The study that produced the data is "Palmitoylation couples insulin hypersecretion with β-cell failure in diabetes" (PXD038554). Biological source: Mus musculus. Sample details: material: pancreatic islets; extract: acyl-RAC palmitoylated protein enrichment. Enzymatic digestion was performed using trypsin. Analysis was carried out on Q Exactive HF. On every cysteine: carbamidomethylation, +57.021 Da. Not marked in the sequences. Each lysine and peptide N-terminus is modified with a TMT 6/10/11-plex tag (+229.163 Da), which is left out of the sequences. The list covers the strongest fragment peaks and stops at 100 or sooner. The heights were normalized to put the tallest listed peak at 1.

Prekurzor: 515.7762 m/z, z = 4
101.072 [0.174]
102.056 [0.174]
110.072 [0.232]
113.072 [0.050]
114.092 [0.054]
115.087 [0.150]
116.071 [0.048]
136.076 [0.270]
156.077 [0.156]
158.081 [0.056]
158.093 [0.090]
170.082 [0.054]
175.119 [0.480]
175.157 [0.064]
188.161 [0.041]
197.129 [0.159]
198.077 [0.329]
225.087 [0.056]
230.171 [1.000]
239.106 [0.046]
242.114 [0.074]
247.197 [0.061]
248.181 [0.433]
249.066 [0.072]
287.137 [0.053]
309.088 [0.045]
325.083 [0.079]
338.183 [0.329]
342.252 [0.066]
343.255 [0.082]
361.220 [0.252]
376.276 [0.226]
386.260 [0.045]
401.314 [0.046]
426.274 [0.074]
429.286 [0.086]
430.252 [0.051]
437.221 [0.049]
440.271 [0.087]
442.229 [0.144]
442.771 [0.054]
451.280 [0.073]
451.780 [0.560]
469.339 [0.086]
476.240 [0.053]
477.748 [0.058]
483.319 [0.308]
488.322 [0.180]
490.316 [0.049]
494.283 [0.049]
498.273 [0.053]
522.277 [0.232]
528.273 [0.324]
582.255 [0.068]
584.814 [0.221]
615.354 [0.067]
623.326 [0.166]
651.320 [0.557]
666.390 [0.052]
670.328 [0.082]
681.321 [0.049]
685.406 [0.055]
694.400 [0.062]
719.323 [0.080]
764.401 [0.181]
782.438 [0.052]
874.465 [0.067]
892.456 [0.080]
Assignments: 101.072 [immonium Q] | 102.056 [immonium E] | 110.072 [immonium H] | 136.076 [immonium Y] | 158.093 [y1-NH3] | 175.119 [y1] | 230.171 [whole tag] | 361.220 [y3] | 442.229 [y8 2+] | 477.748 [y9 2+] | 494.283 [a2] | 522.277 [b2] | 528.273 [y10 2+] | 584.814 [y11 2+] | 623.326 [a3] | 651.320 [b3] | 670.328 [y6] | 764.401 [b4] | 892.456 [b5]
Interpretation: YEELQITAGRHGDSVR 0.99
PTMs: only the fixed ones
Calculated monoisotopic mass: 2059.0650 Da
Error: +5.2 ppm
Explained intensity: 48%
Bonds covered: 10 of 15
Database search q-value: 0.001
Source protein: Keratin, type II cytoskeletal 1 (KRT1, P04264)
Organism: Homo sapiens
Measured neutral mass: 2059.076 Da